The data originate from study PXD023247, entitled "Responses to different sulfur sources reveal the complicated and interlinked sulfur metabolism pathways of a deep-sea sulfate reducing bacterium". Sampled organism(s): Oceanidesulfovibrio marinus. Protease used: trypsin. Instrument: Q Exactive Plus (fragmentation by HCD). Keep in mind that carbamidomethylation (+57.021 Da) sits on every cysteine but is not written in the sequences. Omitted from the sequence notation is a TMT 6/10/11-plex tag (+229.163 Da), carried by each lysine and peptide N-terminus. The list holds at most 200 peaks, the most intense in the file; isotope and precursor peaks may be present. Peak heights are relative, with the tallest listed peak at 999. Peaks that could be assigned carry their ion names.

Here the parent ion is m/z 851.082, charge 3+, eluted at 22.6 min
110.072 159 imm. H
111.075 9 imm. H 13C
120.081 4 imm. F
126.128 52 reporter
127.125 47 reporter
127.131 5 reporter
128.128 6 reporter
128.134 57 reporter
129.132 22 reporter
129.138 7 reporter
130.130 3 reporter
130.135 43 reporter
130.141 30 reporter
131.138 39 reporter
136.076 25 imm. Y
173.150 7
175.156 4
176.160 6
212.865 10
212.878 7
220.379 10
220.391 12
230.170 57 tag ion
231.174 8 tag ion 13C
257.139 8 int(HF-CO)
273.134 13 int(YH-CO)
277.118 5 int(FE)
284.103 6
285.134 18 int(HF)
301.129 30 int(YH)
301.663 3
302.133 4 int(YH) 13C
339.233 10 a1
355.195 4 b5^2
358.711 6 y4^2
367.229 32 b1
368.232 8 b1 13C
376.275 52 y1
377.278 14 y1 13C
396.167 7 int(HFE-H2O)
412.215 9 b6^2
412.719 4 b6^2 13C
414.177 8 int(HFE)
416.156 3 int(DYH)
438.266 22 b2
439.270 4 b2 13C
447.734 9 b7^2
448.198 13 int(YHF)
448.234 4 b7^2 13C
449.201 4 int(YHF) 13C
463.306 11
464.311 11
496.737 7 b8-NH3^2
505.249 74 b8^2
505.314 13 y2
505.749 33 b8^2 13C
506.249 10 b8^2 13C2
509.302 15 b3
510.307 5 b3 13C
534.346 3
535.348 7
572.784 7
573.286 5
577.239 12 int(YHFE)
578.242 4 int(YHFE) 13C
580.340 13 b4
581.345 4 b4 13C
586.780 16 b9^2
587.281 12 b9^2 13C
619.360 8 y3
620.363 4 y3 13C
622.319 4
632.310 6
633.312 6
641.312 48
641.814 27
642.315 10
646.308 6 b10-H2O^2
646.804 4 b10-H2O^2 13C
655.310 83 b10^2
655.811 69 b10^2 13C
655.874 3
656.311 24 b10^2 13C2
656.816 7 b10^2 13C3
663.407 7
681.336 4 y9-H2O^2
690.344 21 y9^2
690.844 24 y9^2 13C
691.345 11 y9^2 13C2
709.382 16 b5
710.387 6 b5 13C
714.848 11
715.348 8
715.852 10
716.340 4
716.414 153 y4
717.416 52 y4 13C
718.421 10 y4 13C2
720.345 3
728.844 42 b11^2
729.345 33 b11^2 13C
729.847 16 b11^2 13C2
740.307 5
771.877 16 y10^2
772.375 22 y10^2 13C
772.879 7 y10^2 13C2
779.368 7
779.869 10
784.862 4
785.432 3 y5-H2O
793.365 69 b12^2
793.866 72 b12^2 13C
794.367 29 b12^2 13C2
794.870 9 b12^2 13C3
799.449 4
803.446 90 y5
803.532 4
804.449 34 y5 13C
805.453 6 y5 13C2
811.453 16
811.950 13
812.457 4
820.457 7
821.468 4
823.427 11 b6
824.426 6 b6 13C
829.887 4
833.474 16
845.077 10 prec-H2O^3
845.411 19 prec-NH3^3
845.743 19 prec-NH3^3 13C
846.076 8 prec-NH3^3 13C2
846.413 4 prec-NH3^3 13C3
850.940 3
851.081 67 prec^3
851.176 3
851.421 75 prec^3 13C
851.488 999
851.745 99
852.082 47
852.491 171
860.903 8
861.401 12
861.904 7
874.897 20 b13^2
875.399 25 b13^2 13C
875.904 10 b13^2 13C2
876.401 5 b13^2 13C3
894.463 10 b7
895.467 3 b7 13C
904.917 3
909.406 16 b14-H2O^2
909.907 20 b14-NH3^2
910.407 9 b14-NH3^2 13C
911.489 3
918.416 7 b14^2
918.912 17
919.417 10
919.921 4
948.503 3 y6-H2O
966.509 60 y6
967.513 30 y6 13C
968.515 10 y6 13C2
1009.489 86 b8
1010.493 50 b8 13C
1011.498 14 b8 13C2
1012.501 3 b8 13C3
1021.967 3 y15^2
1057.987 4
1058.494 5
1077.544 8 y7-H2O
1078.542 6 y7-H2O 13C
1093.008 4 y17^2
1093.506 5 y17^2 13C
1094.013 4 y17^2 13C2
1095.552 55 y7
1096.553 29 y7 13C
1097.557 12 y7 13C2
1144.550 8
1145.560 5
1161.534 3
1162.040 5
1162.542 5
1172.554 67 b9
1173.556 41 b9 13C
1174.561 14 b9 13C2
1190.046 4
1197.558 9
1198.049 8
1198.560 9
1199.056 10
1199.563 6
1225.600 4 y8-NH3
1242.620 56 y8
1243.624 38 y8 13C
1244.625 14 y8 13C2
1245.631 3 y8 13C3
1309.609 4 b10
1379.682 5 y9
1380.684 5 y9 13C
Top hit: HAAAENADYHFEYSPNEK
Probability: 99%
Elemental formula: C108[13C]8H165N27[15N]2O36
Calculated monoisotopic mass: 2550.2181 Da
Explained intensity: 62%
Bond coverage: 17 of 17
Protein match: Indolepyruvate oxidoreductase subunit IorA (iorA, A0ABX6NCR0)
Residues: 54-71
Organism: Oceanidesulfovibrio marinus
Neutral mass: 2550.224 Da